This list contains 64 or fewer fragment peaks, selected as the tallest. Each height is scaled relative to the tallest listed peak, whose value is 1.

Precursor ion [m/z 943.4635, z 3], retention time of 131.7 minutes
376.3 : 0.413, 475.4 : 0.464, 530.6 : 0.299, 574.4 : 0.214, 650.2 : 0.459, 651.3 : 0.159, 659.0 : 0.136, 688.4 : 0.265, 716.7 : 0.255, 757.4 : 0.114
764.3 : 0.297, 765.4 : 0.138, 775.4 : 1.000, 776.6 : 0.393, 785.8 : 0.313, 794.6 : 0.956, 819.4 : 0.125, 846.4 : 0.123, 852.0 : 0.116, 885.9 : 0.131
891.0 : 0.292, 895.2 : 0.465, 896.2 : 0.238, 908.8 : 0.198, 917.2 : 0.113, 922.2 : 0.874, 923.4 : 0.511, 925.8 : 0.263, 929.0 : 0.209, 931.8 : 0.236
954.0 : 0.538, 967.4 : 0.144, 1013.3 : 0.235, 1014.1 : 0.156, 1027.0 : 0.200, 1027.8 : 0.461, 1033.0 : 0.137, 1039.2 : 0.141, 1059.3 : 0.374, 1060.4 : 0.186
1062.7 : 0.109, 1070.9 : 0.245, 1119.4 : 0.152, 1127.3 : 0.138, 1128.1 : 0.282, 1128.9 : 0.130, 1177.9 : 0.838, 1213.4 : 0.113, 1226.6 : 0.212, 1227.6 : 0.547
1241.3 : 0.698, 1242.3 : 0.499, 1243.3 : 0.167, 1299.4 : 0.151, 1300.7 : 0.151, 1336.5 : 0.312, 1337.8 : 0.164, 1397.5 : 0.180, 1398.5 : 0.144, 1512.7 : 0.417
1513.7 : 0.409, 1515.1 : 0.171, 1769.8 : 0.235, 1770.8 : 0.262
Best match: (+229.16)-FC(+57.02)NIMGSSN(+0.98)GVDQEHFSNVVK(+229.16)
Posterior probability: 95%
Modified residues: a TMT 6/10/11-plex tag on the N-terminus, carbamidomethylation on C2, deamidation on N9 and a TMT 6/10/11-plex tag on K21
Elemental formula: C116[13C]8H192N30[15N]2O39S2
Calculated monoisotopic mass: 2827.3675 Da
Precursor error: +0.4 ppm
Explained intensity: 70%
Cleavages seen: 16 of 20
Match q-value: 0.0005
Protein: Tropomodulin-3 (TMOD3, Q9NYL9)
Position in protein: 149-169
Measured neutral mass: 2827.369 Da
Order not shown by the fragments: C2-I4, G6-S7, Q13-E14
Marked peaks:
y5	775.4
y12++	794.6
y6	922.2
b19++	1177.9
b9	1241.3
b15++	954.0
y6 isotope	923.4
b9 isotope	1242.3
b5 or y14++	895.2
y2	475.4
b16++	1027.8
b10++	650.2
b12	1512.7
y1	376.3
b12 isotope	1513.7
y7	1059.3
b4	764.3
b18++	1128.1
y4	688.4
b14 isotope	1770.8
y10++	716.7
b17++	1070.9
b14	1769.8
y3	574.4
y20++	1226.6
y7 isotope	1060.4
b11	1397.5
b18-NH3++ or b18-H2O++	1119.4
y16++	967.4
b11 isotope	1398.5
b7	1039.2
b4 isotope	765.4
y17++	1033.0
y9++	659.0
b14++	885.9
y13++	852.0
a9	1213.4

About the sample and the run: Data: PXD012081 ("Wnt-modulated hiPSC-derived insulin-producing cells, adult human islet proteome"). Organism: Homo sapiens. Conditions of this sample: run type: fraction series; material: hiPSC-derived pancreatic endocrine cells and adult pancreatic islets (mixed in TMT pool); extract: basic pH reversed-phase peptide fraction. Peptides were produced with trypsin as the protease. The spectra come from Orbitrap Fusion, and fragmentation was by CID. The fragment scans are low resolution (about ±0.5 m/z).